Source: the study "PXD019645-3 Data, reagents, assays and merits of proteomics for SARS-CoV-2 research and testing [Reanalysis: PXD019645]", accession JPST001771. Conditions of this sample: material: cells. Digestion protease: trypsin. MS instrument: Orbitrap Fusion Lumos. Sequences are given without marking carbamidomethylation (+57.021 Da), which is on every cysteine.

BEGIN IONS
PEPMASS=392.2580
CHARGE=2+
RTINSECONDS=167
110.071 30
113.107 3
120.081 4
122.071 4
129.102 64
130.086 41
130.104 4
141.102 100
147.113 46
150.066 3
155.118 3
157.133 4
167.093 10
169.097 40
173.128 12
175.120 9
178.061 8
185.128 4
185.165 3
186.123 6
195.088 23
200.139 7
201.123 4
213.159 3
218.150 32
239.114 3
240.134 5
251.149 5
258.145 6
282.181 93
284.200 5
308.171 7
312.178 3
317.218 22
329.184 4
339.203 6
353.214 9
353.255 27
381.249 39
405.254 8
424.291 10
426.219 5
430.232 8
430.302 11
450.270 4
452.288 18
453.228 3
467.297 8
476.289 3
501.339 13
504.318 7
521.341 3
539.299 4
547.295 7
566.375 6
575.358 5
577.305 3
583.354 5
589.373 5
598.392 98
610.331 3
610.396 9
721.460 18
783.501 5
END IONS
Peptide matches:
1) KAPAVVAK - strong, 85%
Mods: none; Formula: C36H66N10O9; Error: +0.0 ppm; Intensity explained: 24%; Cleavages seen: 4 of 7; Observed mass: 782.501 Da
Fragment matches: 129.102 = y1-H2O | 130.086 = y1-NH3 | 130.104 = y1-H2O 13C | 147.113 = y1 | 200.139 = b2 | 201.123 = y2-NH3 | 218.150 = y2 | 317.218 = y3 | 450.270 = b5-NH3 | 467.297 = b5